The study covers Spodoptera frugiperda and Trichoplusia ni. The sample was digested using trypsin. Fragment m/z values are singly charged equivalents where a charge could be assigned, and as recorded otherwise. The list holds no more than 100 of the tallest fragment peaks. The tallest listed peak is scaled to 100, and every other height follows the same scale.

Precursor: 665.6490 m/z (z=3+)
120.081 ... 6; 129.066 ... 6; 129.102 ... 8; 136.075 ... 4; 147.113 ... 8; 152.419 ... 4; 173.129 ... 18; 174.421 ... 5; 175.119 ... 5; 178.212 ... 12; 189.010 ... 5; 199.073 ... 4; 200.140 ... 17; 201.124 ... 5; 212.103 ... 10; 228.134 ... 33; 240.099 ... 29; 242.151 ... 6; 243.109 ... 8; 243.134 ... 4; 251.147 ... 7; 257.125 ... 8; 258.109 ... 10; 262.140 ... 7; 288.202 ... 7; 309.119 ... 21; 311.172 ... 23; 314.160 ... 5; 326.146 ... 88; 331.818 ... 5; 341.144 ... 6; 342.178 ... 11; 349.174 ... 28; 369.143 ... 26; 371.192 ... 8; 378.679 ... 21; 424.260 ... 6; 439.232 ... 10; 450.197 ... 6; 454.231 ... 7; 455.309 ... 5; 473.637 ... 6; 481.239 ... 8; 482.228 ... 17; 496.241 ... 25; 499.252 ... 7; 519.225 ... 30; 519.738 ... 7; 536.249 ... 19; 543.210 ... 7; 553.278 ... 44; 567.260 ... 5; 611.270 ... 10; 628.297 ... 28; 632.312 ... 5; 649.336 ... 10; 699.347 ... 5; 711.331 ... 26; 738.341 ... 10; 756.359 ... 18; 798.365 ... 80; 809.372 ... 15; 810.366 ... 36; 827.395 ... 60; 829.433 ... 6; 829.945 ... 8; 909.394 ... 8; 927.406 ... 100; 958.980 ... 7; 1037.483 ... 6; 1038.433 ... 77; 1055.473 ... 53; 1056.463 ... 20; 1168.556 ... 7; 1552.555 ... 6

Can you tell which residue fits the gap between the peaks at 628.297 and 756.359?
Gap 128.062: glutamine (Q), residue mass 128.059.

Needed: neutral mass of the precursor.
That works out to 1993.925 Da: (m/z − 1.00728) × 3.

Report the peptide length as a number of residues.
Number of residues: 17.

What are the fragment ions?
y1 +K: 147.113
y2 +D: 262.140
y3 +S: 349.174
y4 +F: 496.241
y6 +SQ: 711.331
y7 +S: 798.365
y8 +E: 927.406
y9 +Q: 1055.473
y10 +L: 1168.556
b2 +QQ: 257.125
b4 +EL: 499.252
b5 +E: 628.297
b6 +Q: 756.359
b7 +A: 827.395
y1-H2O: 129.102
y8-H2O: 909.394
y9-NH3: 1038.433
y9-H2O++: 519.225
b2-NH3: 240.099
b3-NH3: 369.143
b4-H2O: 481.239
b4-NH3: 482.228
b5-NH3: 611.270
b6-H2O: 738.341
b7-H2O: 809.372
b7-NH3: 810.366
int LQ: 242.151
int EL: 243.134
int QE: 258.109
int QEL: 371.192
int SSQF: 450.197
immonium F: 120.081

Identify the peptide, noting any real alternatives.
1) QQELEQALQESSQFSDK	99%

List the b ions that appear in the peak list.
b2, b4, b5, b6 and b7.

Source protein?
Uncharacterized protein LOC118277469 isoform X1 (LOC118277469, A0A9R0EX24, Spodoptera frugiperda), residues 7631 to 7647; the same sequence is also encoded elsewhere (other genes: 2).

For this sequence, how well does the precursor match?
By calculation the m/z is 665.6482, which means an error of +1.1 ppm.

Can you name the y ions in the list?
y1, y2, y3, y4, y6, y7, y8, y9 and y10.